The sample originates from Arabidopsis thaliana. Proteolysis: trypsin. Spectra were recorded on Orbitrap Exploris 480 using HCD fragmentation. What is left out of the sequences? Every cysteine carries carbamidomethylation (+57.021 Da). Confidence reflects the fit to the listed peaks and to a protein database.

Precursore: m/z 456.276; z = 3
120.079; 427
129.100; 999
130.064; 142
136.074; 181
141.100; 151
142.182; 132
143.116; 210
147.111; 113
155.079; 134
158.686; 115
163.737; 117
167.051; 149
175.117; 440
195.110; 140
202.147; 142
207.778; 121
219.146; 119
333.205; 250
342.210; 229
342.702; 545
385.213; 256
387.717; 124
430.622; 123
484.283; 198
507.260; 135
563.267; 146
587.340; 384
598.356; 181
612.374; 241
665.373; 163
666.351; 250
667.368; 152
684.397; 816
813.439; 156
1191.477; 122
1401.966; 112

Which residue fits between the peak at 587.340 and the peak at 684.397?
Between the peaks lies a gap of 97.057, matching proline (P), for which the residue mass is 97.053.

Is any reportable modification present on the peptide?
No, none.

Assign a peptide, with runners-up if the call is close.
RVEVKAPGILER
Reliability: near certain

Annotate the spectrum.
684.40 y6, 342.70 y6^2, 175.12 y1, 120.08 b2-NH3^2, 587.34 y5, 385.21 b3, 333.21 b6-H2O^2, 612.37 b5, 342.21 b6^2, 484.28 b4, 667.37 y6-NH3, 155.08 internal PG

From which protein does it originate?
ATP synthase subunit alpha, mitochondrial (ATPA, P92549), residues 130 to 141 (shared; other genes: 6).

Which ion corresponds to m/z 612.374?
The ion at m/z 612.374 is b5, corresponding to the first 5 residues (RVEVK), charge 1+.

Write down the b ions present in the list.
b3, b4, b5 and b6.